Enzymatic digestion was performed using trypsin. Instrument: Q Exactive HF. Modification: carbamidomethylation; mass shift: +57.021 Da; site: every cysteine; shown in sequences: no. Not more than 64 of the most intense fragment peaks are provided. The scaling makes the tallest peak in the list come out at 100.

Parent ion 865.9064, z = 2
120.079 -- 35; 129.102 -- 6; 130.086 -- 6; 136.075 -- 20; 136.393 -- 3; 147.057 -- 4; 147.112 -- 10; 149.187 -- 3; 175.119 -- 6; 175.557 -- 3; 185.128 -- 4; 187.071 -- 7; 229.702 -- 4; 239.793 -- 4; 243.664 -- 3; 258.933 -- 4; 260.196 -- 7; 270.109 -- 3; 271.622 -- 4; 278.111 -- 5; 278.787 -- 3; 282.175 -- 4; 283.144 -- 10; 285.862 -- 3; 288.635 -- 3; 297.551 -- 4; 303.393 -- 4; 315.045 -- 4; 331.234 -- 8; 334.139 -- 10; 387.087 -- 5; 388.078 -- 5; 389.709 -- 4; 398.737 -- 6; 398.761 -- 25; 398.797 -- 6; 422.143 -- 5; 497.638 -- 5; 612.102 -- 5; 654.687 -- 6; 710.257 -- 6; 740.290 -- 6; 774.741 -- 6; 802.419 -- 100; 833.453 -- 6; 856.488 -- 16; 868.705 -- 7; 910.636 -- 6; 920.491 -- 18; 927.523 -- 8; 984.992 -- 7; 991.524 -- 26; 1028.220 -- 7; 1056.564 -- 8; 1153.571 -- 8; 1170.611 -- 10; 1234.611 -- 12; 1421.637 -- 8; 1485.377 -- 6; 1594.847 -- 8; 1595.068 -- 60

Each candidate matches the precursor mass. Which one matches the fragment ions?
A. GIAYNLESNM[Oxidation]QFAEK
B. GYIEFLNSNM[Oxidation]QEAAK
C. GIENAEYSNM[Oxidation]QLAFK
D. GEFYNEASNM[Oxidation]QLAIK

D fits best.

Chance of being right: 99%
Ion assignments:
immonium F 120.079
y1-H2O 129.102
y1-NH3 130.086
immonium Y 136.075
y1 147.112
b2 187.071
y2 260.196
y3 331.234
b3 334.139
b6 740.290
y7 833.453
y8-CH4SO 856.488
y8 920.491
y9-CH4SO 927.523
y9 991.524
y10-CH4SO 1056.564
y11-CH4SO 1170.611
y11 1234.611